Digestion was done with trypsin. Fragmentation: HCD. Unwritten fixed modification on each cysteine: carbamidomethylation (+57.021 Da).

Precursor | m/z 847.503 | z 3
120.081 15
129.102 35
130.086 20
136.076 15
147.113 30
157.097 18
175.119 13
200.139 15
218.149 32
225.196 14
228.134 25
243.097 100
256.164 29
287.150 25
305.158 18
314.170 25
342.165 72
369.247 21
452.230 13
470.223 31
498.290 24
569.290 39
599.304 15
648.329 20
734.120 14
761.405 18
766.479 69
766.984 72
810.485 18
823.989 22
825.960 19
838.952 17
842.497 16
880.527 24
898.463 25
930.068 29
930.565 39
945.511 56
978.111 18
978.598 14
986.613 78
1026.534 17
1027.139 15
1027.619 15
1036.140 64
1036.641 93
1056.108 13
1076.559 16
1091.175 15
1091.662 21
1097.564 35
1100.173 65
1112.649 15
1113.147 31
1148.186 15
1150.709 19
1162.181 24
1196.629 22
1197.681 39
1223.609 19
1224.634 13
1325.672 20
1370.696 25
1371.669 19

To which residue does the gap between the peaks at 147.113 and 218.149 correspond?
The gap equals 71.036 and corresponds to alanine (A), which has a residue mass of 71.037.

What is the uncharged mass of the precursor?
2539.487 Da = 3 × (m/z − 1.00728).

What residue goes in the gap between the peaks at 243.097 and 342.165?
gap=99.068; residue=valine (V); residue mass=99.068

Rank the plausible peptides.
[Acetyl]-AEVQVLVLDGRGHLLGRLAAIVAK (secure)

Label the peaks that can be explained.
243.097 -> b2+, 1036.641 -> y20++ M+1, 986.613 -> y19++, 342.165 -> b3+, 766.984 -> y15++ M+1, 766.479 -> y15++, 1100.173 -> y21++, 1036.140 -> y20++, 930.565 -> y18++ M+1, 569.290 -> b5+, 129.102 -> y1-H2O+, 218.149 -> y2+, 1113.147 -> b21++ M+1, 470.223 -> b4+, 147.113 -> y1+, 256.164 -> int(LAA), 930.068 -> y18++, 228.134 -> int(VQ), 314.170 -> a3+, 1162.181 -> b22++, 880.527 -> y17++, 823.989 -> y16++, 369.247 -> int(LAAI), 1091.662 -> y21-NH3++, 130.086 -> y1-NH3+, 1112.649 -> b21++, 200.139 -> y2-H2O+, 1027.139 -> y20-H2O++, 1091.175 -> y21-H2O++, 1056.108 -> b20++

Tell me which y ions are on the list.
y1, y2, y15, y16, y17, y18, y19, y20 and y21.